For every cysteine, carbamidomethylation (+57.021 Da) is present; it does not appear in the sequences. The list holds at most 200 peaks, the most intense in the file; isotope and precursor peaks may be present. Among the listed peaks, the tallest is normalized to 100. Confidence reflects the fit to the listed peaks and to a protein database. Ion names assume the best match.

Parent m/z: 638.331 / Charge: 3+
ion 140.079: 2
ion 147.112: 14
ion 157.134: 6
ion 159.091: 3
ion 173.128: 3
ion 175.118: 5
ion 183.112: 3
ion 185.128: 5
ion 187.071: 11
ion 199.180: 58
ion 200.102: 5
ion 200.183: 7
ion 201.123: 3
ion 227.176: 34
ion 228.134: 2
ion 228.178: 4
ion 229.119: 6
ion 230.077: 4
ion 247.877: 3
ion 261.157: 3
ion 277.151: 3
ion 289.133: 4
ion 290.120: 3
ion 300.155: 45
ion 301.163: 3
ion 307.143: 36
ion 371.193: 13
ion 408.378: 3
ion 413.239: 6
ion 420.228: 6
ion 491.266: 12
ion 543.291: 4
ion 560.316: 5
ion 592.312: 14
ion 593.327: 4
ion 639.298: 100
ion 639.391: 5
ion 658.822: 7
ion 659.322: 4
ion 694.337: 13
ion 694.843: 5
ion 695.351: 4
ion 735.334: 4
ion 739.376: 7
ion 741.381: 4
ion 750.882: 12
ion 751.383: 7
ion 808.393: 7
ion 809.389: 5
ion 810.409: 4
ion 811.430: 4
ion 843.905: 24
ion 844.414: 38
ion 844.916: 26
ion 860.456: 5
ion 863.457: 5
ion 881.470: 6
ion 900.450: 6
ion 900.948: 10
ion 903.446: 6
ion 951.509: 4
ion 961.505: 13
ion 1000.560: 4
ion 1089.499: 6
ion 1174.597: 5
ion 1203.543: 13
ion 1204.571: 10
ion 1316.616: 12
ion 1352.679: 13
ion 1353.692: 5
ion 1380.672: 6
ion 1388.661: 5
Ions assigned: y1 +K at 147.112; y2 +C at 307.143; y3 +L at 420.228; y4 +A at 491.266; y5 +T at 592.312; y6 +F at 739.376; y7 +A at 810.409; y8 +A at 881.470; y10 +D[Cation:Na]A at 1089.499; y11 +N at 1203.543; y12 +I at 1316.616; y12²⁺ at 658.822; y13²⁺ +A at 694.337; y14²⁺ +L at 750.882; y15²⁺ +D at 808.393; y16²⁺ +A at 843.905; y17²⁺ +L at 900.450; b2 +IL at 227.176; b4 +AD at 413.239; b9 at 961.505; b12 +AAA at 1174.597; y2-H2O at 289.133; y2-NH3 at 290.120; y8-H2O at 863.457; a2 at 199.180; int(LA-CO) at 157.134; int(LA) at 185.128; int(AD) at 187.071; int(DL-CO) at 201.123; int(IN) at 228.134; int(DL) at 229.119; int(LAD) at 300.155; int(ADLA) at 371.193; a2+i at 200.183; b2+i at 228.178; y12²⁺+i at 659.322; y13²⁺+i at 694.843; y13²⁺+2i at 695.351; y14²⁺+i at 751.383; y16²⁺+i at 844.414; y16²⁺+2i at 844.916; y17²⁺+i at 900.948
Putative IDs:
  ILADLAINDAAAFTALCK with a sodium ion in place of a proton (+21.982 Da); the site is not settled	probable, 90%
Protein: Large ribosomal subunit protein bL20 (rplT, Q6MMK3)
Location: 94-111
Taxon: Bdellovibrio bacteriovorus
Precursor neutral mass: 1911.971 Da

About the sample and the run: The sample: organism: Bdellovibrio bacteriovorus; material: cells; extract: whole cell extract; method: Q Exactive, HCD, 120 min gradient. The protease here was trypsin. Peptide fragmentation: HCD.